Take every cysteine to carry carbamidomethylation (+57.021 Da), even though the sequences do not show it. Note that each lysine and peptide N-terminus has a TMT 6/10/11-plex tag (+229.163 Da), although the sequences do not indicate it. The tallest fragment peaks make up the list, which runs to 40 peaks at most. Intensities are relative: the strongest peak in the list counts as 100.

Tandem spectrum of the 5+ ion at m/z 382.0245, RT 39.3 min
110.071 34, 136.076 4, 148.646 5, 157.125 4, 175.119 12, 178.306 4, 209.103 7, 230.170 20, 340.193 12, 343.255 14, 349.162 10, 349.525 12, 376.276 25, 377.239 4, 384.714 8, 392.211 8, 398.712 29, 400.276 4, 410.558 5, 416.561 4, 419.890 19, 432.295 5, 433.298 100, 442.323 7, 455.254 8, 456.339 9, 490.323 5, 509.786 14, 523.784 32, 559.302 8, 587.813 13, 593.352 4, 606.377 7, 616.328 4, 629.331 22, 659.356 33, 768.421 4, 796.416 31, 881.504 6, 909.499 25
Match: LSGGDHIHAGTVVGK (prob. 99%)
Formula: C78[13C]8H142N22[15N]2O24; Mass error: +1.2 ppm; Intensity explained: 74%; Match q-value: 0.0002; Species: Arabidopsis thaliana; Measured neutral mass: 1905.086 Da; Order taken from the database: S2-D5, T11-V13
Peak labels:
imm H: 110.07
int. HA: 209.10
tag ion: 230.17
b1: 343.26
b8^3: 349.53
y1: 376.28
b10^3: 392.21
b6^2: 398.71
y2: 433.30
b7^2: 455.25
b8^2: 523.78
b9^2: 559.30
b10^2: 587.81
b11-H2O^2: 629.33
b5: 659.36
a6: 768.42
b6: 796.42
a7: 881.50
b7: 909.50

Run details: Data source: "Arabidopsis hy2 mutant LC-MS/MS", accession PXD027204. The biological material was derived from Arabidopsis thaliana. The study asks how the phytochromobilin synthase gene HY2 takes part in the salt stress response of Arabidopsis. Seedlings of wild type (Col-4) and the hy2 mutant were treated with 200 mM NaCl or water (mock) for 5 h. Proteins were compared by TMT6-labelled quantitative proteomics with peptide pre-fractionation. Digestion of the proteins employed trypsin. Fragmentation: HCD; instrument: Orbitrap Fusion Lumos.